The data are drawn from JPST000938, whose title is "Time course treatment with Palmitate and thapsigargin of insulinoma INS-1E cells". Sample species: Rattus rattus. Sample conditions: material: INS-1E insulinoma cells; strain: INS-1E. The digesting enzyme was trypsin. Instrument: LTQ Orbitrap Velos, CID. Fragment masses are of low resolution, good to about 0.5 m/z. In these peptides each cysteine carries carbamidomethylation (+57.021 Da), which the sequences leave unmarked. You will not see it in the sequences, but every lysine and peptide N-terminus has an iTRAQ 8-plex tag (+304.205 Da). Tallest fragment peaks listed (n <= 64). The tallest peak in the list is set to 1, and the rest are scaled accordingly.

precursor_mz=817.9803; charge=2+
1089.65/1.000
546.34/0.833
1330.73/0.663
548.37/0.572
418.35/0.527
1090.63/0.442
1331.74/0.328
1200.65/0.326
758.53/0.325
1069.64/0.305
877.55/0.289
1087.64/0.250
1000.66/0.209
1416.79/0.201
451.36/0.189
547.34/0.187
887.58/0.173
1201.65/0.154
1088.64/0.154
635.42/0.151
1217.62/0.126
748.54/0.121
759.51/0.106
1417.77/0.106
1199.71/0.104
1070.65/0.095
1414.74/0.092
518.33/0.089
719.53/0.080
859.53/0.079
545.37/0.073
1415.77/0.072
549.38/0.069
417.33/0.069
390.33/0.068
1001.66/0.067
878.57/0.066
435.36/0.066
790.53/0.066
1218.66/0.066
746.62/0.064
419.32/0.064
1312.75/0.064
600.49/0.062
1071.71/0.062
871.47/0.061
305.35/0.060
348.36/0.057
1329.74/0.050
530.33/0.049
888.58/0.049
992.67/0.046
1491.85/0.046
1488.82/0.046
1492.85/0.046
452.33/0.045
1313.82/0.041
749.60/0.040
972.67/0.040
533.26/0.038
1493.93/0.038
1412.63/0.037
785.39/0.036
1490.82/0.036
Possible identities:
1) LQPDELSPK: 0.99
Molecular formula: C59[13C]14H123N17[15N]2O22
Monoisotopic mass: 1633.9500 Da
Matched intensity: 73%
From protein: Receptor-type tyrosine-protein phosphatase N2 (Ptprn2, Q63475)
Protein positions: 220-228
Peak assignments: y7 1089.65; b2 546.34; y2 548.37; b1 418.35; y7 isotope 1090.63; y8-NH3 1200.65; b4 758.53; b7-H2O 1069.64; y5 877.55; b7 1087.64; b6 1000.66; y1 451.36; b2 isotope 547.34; b5 887.58; y8-NH3 isotope 1201.65; b7 isotope 1088.64; y3 635.42; y8 1217.62; y4 748.54; b4 isotope 759.51; y8-H2O 1199.71; a2 518.33; y7 2+ 545.37; y2 isotope 549.38; a1 390.33; b6 isotope 1001.66; y5 isotope 878.57; y8 isotope 1218.66; b1 isotope 419.32; y2-H2O 530.33; b5 isotope 888.58; y6 992.67; y1 isotope 452.33; y4 isotope 749.60; a6 972.67